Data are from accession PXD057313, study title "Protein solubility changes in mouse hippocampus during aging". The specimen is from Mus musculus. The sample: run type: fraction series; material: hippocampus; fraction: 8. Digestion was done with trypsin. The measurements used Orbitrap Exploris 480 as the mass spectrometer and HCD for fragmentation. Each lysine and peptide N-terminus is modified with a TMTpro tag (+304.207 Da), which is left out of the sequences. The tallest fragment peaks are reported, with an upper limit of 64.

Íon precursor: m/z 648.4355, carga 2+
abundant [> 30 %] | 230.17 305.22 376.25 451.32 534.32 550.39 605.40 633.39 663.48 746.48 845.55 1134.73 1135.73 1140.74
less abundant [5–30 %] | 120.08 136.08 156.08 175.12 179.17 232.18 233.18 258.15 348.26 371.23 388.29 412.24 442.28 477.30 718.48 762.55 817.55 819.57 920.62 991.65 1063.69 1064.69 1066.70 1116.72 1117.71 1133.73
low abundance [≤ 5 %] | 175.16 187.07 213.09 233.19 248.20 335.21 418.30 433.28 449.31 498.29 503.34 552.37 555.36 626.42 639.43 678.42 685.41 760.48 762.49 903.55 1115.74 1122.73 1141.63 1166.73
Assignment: ATGVIVK - confident
Chemical formula: C47[13C]14H108N10[15N]4O15
Error: +7.3 ppm
Intensity explained: 59%
Bonds covered: 6 of 6
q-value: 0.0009
Neutral mass: 1294.856 Da
Order not fixed by the main ion series: none
Ion assignments:
- internal TGV, 258.15
- whole tag, 305.22
- a1, 348.26
- internal TGVI, 371.23
- b1, 376.25
- a2, 449.31
- y1, 451.32
- b2, 477.30
- b3, 534.32
- y2, 550.39
- a4, 605.40
- b4, 633.39
- precursor-H2O++, 639.43
- y3, 663.48
- a5, 718.48
- b5, 746.48
- y4, 762.55
- a6, 817.55
- y5, 819.57
- b6, 845.55
- y6, 920.62